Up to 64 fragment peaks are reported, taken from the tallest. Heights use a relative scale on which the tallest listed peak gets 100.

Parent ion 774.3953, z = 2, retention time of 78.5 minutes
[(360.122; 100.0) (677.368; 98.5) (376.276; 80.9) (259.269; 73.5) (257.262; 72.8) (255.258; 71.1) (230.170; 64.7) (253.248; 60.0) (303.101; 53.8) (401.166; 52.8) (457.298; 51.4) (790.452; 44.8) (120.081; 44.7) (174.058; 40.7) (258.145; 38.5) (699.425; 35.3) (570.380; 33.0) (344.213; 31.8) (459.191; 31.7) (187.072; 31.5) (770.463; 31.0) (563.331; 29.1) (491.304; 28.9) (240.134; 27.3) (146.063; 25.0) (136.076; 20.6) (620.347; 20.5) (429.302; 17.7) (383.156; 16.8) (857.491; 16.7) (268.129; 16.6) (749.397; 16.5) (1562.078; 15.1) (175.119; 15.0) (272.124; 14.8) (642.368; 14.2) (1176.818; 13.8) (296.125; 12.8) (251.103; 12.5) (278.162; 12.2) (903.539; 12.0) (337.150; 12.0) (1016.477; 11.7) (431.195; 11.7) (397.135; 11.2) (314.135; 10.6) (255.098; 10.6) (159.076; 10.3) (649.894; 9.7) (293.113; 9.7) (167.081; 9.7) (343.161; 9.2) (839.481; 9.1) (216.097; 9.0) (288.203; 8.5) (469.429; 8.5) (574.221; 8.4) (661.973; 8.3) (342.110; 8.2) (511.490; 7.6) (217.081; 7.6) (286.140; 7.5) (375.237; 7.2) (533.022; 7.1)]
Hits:
1) [Acetyl]-MEGVDALIGEDK[TMT6plex], 99%
Mods: acetylation on the N-terminus and a TMT 6/10/11-plex tag on K12
Chemical formula: C63[13C]4H111N14[15N]O24S
Mass error: +0.6 ppm
Matched intensity: 43%
Bond coverage: 11 of 11
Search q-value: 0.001
Protein match: 7,8-dihydroneopterin aldolase (KIW84_050127, A0A9D4WHR3)
Position in protein: 1-12
Taxon: Pisum sativum
Labelled peaks:
b3 360.122
y4 677.368
y1 376.276
intact tag 230.170
b2 303.101
internal EGVD 401.166
y5 790.452
b1 174.058
b4 459.191
y2 491.304
a1 146.063
y3 620.347
internal EGV-H2O 268.129
internal GVD 272.124
y6 903.539
a4 431.195
internal GVDA 343.161
b5 574.221
b3-H2O 342.110
internal EGV 286.140

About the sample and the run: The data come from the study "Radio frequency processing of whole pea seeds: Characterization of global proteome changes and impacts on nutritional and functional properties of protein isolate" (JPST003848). organism=Lathyrus oleraceus subsp. oleraceus. Protein isolate from pea seeds, TMT labelling, fractionation into 8 fractions per plex, LC-MS/MS on Q Exactive. Recorded for this sample: material: seed protein isolate. Digestion was done with trypsin. The measurements were made on Q Exactive.